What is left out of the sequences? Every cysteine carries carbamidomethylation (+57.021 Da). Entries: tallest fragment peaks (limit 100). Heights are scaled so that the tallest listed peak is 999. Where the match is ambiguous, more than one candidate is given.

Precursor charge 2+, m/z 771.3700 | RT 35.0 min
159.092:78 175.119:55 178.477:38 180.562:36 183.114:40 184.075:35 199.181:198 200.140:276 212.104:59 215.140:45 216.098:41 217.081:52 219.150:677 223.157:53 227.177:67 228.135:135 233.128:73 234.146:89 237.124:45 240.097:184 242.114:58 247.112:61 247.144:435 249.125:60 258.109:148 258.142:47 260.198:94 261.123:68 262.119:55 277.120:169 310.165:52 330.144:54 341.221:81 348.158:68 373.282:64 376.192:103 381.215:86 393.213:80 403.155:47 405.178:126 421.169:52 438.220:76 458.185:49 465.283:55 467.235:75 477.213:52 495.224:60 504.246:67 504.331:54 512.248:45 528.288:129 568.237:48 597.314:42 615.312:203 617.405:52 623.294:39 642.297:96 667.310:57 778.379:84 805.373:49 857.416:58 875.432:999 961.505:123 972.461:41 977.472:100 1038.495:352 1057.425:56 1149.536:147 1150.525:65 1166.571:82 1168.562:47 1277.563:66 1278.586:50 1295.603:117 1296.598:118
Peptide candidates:
* VFEQYPYSFFSK [99%]
Modifications: none | Precursor error: +1.0 ppm | Matched intensity: 63% | Measured neutral mass: 1540.725 Da | Order not shown by the fragments: V1-F2, S11-K12
Identified fragments: 219.15 (a2) | 233.13 (YP-CO internal) | 234.15 (y2) | 240.10 (EQ-H2O internal) | 247.14 (b2) | 249.13 (FE-CO internal) | 258.11 (EQ internal) | 261.12 (YP internal) | 277.12 (FE internal) | 330.14 (PYS-H2O internal) | 348.16 (PYS internal) | 376.19 (b3) | 381.22 (y3) | 405.18 (FEQ internal) | 438.22 (y7 2+) | 495.22 (PYSF internal) | 504.25 (b4) | 528.29 (y4) | 597.31 (y5-H2O) | 615.31 (y5) | 642.30 (PYSFF internal) | 667.31 (b5) | 778.38 (y6) | 857.42 (y7-H2O) | 875.43 (y7) | 1038.50 (y8) | 1149.54 (y9-NH3) | 1166.57 (y9) | 1278.59 (y10-NH3) | 1295.60 (y10) | 1296.60 (y10 isotope)

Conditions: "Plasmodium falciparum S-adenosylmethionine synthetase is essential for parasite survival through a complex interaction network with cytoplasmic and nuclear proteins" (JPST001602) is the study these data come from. Sample details: organism: Plasmodium falciparum; strain: NF54; extract: streptavidin pull-down of biotinylated proteins; method: nanoLC-MS/MS Orbitrap Exploris 480 DDA positive mode. Protease: trypsin. Fragmentation by HCD.